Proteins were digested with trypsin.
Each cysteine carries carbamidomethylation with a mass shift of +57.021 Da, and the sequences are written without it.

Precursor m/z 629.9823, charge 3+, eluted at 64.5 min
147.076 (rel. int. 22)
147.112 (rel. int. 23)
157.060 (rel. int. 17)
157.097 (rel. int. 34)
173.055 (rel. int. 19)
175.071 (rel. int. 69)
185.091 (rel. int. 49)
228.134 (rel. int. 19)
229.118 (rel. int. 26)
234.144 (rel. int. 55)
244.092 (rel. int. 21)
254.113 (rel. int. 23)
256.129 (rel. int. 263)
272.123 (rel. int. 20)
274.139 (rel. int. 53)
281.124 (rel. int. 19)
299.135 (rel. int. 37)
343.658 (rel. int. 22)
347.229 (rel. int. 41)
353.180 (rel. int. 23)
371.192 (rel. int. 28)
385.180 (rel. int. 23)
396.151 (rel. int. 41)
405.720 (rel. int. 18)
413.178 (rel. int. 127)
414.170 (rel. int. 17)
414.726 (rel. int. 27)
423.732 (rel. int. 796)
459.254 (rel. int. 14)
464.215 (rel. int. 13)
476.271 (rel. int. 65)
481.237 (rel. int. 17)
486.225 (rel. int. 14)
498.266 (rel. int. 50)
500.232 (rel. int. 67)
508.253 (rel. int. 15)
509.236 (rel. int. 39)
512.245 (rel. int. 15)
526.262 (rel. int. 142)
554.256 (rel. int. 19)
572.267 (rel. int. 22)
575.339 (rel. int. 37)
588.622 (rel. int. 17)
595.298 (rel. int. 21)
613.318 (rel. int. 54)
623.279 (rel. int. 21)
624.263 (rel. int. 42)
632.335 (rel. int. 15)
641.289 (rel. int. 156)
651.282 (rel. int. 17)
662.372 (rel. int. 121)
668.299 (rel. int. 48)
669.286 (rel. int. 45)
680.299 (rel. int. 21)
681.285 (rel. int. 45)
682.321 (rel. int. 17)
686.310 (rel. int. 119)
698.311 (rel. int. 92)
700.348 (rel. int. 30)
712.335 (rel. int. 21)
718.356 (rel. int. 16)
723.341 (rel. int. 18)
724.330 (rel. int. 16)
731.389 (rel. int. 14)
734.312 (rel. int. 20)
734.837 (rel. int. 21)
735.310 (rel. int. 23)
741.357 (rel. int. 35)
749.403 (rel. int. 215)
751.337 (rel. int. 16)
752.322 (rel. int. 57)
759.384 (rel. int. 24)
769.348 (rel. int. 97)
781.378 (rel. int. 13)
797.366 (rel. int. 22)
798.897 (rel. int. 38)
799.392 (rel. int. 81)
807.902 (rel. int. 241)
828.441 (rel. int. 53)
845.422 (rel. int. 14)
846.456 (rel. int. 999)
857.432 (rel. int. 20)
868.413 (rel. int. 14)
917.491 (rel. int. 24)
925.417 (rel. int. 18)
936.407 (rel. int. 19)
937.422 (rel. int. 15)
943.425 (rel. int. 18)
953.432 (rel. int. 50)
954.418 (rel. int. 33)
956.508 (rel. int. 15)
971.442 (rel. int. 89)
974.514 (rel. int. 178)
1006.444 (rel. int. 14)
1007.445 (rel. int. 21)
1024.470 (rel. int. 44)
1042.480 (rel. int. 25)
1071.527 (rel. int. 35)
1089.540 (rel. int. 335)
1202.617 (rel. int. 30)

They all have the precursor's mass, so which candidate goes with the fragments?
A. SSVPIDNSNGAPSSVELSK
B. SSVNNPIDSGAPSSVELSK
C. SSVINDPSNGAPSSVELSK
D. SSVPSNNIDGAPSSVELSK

D, that is, SSVPSNNIDGAPSSVELSK. Compare the matched b and y ions: 20 for A, 18 for B, 18 for C and 24 for D.

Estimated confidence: firm
Ions assigned: 147.076 [a2]; 147.112 [y1]; 157.060 [b2-H2O]; 157.097 [PS-CO internal]; 173.055 [DG internal]; 175.071 [b2]; 185.091 [PS internal]; 228.134 [NI internal]; 229.118 [ID internal]; 234.144 [y2]; 244.092 [DGA internal]; 254.113 [PSS-H2O internal]; 256.129 [b3-H2O]; 272.123 [PSS internal]; 274.139 [b3]; 281.124 [PSN-H2O internal]; 299.135 [PSN internal]; 347.229 [y3]; 353.180 [b4-H2O]; 371.192 [b4]; 413.178 [PSNN internal]; 414.726 [y8-H2O(2+)]; 423.732 [y8(2+)]; 459.254 [y9(2+)]; 476.271 [y4]; 500.232 [PSSVE internal]; 526.262 [PSNNI internal]; 554.256 [b6-H2O]; 572.267 [b6]; 575.339 [y5]; 613.318 [PSSVEL internal]; 641.289 [PSNNID internal]; 662.372 [y6]; 668.299 [b7-H2O]; 669.286 [b7-NH3]; 686.310 [b7]; 731.389 [y7-H2O]; 749.403 [y7]; 781.378 [b8-H2O]; 798.897 [y16-H2O(2+)]; 799.392 [b8]; 807.902 [y16(2+)]; 828.441 [y8-H2O]; 846.456 [y8]; 857.432 [y17(2+)]; 917.491 [y9]; 953.432 [b10-H2O]; 954.418 [b10-NH3]; 956.508 [y10-H2O]; 971.442 [b10]; 974.514 [y10]; 1024.470 [b11-H2O]; 1042.480 [b11]; 1071.527 [y11-H2O]; 1089.540 [y11]; 1202.617 [y12]